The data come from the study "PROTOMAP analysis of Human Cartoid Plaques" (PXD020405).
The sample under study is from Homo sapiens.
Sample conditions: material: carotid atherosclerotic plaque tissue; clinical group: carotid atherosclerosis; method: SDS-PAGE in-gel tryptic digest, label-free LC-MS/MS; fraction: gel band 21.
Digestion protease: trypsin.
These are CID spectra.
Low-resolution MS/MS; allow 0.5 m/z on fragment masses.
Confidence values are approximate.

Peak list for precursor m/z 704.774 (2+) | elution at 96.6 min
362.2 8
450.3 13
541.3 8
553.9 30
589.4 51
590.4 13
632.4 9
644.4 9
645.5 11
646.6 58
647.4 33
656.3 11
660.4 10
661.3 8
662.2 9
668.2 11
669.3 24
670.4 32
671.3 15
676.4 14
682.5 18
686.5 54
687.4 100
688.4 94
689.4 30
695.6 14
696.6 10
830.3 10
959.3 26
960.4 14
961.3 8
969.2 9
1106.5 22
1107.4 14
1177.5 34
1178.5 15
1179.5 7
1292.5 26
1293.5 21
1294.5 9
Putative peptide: unassigned
Neutral mass: 1407.533 Da